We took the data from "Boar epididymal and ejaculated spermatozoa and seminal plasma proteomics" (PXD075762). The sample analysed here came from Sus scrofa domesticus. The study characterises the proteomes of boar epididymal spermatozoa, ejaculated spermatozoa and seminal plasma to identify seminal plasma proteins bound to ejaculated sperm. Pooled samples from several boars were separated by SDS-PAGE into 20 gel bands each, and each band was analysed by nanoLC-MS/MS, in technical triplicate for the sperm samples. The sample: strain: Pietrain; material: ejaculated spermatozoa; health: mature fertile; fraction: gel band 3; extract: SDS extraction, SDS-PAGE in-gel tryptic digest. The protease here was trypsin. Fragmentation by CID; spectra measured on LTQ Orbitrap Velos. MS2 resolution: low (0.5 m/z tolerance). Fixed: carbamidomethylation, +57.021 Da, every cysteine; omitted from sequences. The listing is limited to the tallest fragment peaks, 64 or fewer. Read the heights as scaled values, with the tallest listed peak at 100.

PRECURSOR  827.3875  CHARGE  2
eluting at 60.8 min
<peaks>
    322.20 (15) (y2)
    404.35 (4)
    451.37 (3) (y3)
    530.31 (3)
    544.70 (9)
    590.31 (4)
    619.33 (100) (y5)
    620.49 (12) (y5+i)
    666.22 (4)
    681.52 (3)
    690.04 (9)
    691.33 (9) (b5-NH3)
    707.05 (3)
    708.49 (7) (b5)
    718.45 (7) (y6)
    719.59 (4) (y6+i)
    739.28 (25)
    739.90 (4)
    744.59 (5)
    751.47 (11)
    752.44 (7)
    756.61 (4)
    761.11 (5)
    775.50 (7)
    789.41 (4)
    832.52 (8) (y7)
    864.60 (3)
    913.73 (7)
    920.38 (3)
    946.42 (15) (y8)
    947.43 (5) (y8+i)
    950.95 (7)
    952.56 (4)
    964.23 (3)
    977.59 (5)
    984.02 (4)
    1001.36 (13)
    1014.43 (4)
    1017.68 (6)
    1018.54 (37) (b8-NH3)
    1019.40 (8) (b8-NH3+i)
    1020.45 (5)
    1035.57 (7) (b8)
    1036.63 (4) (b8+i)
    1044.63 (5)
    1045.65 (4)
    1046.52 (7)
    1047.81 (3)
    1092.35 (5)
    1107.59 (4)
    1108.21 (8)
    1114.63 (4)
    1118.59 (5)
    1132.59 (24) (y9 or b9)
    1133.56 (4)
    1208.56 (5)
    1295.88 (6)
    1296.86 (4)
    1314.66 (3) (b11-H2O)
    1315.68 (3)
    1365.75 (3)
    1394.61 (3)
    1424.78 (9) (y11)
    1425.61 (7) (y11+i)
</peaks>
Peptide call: QTEYWNNVPAEFR
Confidence: 99%
Mods: none
Monoisotopic mass: 1652.7583 Da
Share of listed intensity explained: 53%
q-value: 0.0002
Neutral mass: 1652.760 Da
Residues whose order the peaks leave open: Q1-T2, E3-W5, P9-A10, F12-R13